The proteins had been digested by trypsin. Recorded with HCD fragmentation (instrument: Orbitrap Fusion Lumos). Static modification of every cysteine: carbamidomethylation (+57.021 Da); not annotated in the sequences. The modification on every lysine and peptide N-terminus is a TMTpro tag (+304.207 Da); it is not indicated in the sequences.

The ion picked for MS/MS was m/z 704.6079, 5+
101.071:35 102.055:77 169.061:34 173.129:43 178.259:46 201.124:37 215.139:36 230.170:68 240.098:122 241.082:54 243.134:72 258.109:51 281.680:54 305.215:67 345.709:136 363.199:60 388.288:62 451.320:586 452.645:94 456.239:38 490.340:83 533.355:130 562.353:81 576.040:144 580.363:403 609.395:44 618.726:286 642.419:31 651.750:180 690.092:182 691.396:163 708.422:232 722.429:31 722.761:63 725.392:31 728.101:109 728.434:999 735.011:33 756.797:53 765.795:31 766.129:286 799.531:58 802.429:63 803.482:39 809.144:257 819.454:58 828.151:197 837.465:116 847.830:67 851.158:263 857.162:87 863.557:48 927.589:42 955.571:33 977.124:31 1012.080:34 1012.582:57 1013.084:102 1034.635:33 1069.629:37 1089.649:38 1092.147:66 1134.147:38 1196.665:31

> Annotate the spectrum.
{"451.320": "y1 +K", "580.363": "y2 +E", "708.422": "y3 +Q", "837.465": "y4 +E", "452.645": "b4³⁺", "735.011": "b5²⁺ +L", "490.340": "b5³⁺", "799.531": "b6²⁺ +E", "533.355": "b6³⁺", "863.557": "b7²⁺ +Q", "576.040": "b7³⁺", "927.589": "b8²⁺ +Q", "618.726": "b8³⁺", "977.124": "b9²⁺ +V", "651.750": "b9³⁺", "1034.635": "b10²⁺ +D", "690.092": "b10³⁺", "1092.147": "b11²⁺ +D", "728.434": "b11³⁺", "766.129": "b12³⁺ +L", "809.144": "b13³⁺ +E", "828.151": "b14³⁺ +G", "857.162": "b15³⁺ +S", "562.353": "y2-H2O", "281.680": "y2-H2O²⁺", "691.396": "y3-NH3", "345.709": "y3-H2O²⁺", "819.454": "y4-H2O", "173.129": "int SL-CO", "201.124": "int SL", "215.139": "int LE-CO", "240.098": "int EQ-H2O", "243.134": "int LE", "258.109": "int EQ", "101.071": "Q immonium", "102.055": "E immonium", "305.215": "tag ion"}

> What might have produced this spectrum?
SKVKLEQQVDDLEGSLEQEK 0.99

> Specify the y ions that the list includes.
y1, y2, y3 and y4.

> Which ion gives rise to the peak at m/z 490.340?
m/z 490.340 = b5³⁺; the first 5 residues (SKVKL), charge 3+.